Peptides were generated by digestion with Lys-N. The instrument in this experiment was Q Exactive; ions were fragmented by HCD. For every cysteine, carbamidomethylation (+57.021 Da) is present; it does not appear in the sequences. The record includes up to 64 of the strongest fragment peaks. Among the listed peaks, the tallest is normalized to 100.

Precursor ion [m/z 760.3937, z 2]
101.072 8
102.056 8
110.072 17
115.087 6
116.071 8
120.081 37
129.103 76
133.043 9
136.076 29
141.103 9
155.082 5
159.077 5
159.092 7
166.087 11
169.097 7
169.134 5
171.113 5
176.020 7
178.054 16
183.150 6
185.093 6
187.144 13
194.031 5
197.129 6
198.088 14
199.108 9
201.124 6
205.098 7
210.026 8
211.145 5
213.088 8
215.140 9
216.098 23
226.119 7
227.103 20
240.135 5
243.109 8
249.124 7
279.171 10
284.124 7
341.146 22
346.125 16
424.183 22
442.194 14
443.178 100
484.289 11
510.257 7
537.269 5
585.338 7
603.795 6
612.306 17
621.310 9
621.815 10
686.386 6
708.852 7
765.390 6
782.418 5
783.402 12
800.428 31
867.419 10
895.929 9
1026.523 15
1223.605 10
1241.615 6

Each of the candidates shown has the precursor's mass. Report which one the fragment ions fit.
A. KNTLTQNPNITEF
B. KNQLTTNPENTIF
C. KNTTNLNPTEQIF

B.

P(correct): 99%
Peak assignments:
166.087: y1
279.171: y2
484.289: b4
585.338: b5
686.386: b6
800.428: b7
1026.523: b9
1241.615: b11
621.310: b11²⁺
226.119: b2-NH3
782.418: b7-H2O
783.402: b7-NH3
1223.605: b11-H2O
612.306: b11-H2O²⁺
341.146: internal NPE
442.194: internal TNPE
101.072: imm Q
102.056: imm E
120.081: imm F
621.815: b11²⁺ isotope